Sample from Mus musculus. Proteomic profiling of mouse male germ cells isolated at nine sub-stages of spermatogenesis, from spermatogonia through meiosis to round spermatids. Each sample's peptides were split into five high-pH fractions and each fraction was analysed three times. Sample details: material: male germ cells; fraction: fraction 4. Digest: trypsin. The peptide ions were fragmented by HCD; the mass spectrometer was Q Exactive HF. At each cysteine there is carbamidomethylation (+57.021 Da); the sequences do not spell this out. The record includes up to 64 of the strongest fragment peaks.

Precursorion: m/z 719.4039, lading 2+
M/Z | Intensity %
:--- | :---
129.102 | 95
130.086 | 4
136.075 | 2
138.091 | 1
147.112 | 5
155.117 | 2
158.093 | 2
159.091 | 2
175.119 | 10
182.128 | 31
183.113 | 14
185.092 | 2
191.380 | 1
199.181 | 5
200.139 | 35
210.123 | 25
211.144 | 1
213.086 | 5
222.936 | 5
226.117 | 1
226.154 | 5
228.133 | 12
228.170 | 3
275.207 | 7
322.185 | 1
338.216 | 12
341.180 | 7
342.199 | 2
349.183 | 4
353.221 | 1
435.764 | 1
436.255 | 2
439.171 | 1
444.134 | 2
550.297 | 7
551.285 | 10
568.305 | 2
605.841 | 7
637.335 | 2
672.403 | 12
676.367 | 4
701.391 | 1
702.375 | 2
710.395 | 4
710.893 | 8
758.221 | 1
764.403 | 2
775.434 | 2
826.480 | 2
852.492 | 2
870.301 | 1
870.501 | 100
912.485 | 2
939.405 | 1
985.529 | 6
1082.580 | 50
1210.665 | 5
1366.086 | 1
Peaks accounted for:
| m/z | ion |
|---|---|
| 158.093 | y1-NH3 |
| 175.119 | y1 |
| 185.092 | internal PD-CO |
| 200.139 | a2 |
| 210.123 | b2-H2O |
| 211.144 | internal PL |
| 213.086 | internal PD |
| 226.154 | internal KP |
| 228.133 | b2 |
| 228.170 | internal VK |
| 338.216 | b3-H2O |
| 341.180 | internal KPD |
| 349.183 | y3 |
| 436.255 | b4-NH3 |
| 550.297 | b5-H2O |
| 551.285 | b5-NH3 |
| 568.305 | b5 |
| 605.841 | y11²⁺ |
| 672.403 | y6 |
| 710.395 | precursor-H2O²⁺ |
| 710.893 | precursor-NH3²⁺ |
| 852.492 | y8-H2O |
| 870.501 | y8 |
| 985.529 | y9 |
| 1082.580 | y10 |
| 1210.665 | y11 |
Top hit: QVKPDPTPLLSSR
Confidence: 99%
PTMs: none | Theoretical neutral mass: 1436.7987 Da | Precursor mass error: -3.8 ppm | Share of listed intensity explained: 62% | Bond coverage: 7 of 12 | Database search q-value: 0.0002 | Protein: Activating signal cointegrator 1 complex subunit 2 (Ascc2, Q91WR3) | Species: Mus musculus